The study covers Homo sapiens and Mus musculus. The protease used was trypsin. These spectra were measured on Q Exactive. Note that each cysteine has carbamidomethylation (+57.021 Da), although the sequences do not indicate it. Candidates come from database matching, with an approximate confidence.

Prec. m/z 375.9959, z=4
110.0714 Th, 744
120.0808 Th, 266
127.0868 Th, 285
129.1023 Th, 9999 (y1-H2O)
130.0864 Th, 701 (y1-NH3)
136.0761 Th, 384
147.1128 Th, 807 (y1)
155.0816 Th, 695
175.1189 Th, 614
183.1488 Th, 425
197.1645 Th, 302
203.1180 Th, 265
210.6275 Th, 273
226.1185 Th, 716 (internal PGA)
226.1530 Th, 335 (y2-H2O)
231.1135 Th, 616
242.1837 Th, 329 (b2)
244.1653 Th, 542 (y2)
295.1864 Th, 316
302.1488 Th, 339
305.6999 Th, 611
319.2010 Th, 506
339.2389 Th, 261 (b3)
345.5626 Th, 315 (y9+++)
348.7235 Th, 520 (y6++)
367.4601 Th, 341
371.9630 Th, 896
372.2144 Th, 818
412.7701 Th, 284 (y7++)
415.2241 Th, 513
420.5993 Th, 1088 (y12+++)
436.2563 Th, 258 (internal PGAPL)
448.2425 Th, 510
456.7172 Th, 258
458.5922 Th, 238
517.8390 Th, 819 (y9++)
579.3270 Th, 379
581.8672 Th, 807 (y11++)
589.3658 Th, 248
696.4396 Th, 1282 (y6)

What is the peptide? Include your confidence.
1. LKPGAPLKPKLNPK (99%)

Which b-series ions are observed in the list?
b2 and b3.

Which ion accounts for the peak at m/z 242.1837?
m/z 242.1837 is labelled b2, which refers to the first 2 residues (LK), charge 1+.

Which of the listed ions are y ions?
y1, y2, y6, y7, y9, y11 and y12.

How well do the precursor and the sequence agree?
The mass error is -0.4 ppm, as the calculated m/z is 375.9961.